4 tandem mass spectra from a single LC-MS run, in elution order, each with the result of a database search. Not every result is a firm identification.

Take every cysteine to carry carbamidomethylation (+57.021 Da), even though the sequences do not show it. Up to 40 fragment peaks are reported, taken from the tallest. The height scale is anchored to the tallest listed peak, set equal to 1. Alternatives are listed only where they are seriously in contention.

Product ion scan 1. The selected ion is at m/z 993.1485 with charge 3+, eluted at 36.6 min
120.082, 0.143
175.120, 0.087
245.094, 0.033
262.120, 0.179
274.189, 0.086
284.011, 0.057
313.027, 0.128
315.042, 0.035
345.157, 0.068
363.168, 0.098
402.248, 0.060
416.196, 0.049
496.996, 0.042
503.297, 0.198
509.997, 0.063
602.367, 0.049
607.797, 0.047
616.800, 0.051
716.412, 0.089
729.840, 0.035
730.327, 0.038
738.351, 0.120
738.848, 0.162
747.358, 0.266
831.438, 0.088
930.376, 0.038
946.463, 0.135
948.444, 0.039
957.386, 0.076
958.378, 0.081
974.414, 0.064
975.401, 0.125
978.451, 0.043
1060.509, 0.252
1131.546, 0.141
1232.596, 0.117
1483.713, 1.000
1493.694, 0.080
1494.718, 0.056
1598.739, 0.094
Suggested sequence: [+42.0106]-EHSIQYSGEVRRFNTANDDNVTQVR [99%]
Modified residues: acetylation on the N-terminus
Bonds covered: 12 of 24
Precursor neutral mass: 2976.424 Da
Matched peaks: 120.082 is immonium F; 175.120 is y1; 262.120 is internal FN; 274.189 is y2; 345.157 is internal FNT-H2O; 363.168 is internal FNT; 402.248 is y3; 503.297 is y4; 602.367 is y5; 607.797 is y11-H2O^2; 616.800 is y11^2; 716.412 is y6; 738.351 is y13-H2O^2; 738.848 is y13-NH3^2; 747.358 is y13^2; 831.438 is y7; 946.463 is y8; 1060.509 is y9; 1131.546 is y10; 1232.596 is y11; 1493.694 is y13

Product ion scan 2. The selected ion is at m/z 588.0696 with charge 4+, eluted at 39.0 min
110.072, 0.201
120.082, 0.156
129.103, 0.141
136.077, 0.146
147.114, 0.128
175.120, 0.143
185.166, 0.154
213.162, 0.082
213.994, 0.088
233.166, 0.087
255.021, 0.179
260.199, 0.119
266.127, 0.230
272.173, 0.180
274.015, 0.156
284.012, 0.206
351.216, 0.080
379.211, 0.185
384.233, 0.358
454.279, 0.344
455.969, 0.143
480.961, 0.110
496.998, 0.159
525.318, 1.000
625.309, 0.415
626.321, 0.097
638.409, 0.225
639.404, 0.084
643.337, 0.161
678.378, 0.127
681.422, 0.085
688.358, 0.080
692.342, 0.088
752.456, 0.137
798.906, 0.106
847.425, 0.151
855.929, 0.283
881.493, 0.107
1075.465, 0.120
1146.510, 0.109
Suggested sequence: [+42.0106]-VLNEEQRKRLCENIAGHLK [90%]
Modified residues: acetylation on the N-terminus
Bonds covered: 7 of 18
Precursor neutral mass: 2348.249 Da
Matched peaks: 110.072 is immonium H; 129.103 is y1-H2O; 147.114 is y1; 260.199 is y2; 266.127 is internal AGH; 379.211 is internal IAGH; 454.279 is y4; 525.318 is y5; 638.409 is y6; 752.456 is y7; 847.425 is b13-H2O^2; 881.493 is y8

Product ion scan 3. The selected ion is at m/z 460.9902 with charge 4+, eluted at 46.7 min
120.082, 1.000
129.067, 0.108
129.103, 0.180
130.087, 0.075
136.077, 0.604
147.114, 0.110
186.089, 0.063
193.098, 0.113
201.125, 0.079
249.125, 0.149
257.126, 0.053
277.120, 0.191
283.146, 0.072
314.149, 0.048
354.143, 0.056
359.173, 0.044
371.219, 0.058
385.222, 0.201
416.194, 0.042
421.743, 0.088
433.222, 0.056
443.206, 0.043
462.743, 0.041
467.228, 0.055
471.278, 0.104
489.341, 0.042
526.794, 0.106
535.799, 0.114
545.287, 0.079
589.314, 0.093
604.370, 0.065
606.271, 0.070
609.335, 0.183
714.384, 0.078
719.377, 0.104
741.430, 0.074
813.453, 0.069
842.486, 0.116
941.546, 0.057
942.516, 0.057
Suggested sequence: none found
Precursor neutral mass: 1839.932 Da

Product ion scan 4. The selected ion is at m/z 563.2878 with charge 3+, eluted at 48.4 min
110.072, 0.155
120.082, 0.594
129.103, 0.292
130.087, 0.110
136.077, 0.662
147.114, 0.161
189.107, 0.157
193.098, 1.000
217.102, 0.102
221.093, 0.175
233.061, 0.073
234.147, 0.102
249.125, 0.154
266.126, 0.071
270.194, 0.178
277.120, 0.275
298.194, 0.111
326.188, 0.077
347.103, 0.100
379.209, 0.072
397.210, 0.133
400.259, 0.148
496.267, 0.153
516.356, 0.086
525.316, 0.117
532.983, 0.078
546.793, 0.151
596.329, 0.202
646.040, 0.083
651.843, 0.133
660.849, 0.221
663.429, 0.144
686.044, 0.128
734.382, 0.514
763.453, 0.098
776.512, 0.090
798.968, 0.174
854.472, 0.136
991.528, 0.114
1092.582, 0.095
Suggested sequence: GYFEVTHDITKYSK [99%]
Modified residues: none
Bonds covered: 9 of 13
Precursor neutral mass: 1686.842 Da
Matched peaks: 110.072 is immonium H; 120.082 is immonium F; 129.103 is y1-H2O; 130.087 is y1-NH3; 136.077 is immonium Y; 147.114 is y1; 193.098 is a2; 221.093 is b2; 234.147 is y2; 249.125 is internal FE-CO; 277.120 is internal FE; 397.210 is y3; 496.267 is y8^2; 546.793 is y9^2; 596.329 is y10^2; 651.843 is y11-H2O^2; 660.849 is y11^2; 734.382 is y12^2; 854.472 is y7; 991.528 is y8; 1092.582 is y9

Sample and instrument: Sample species: Homo sapiens. Ion dissociation was performed by HCD.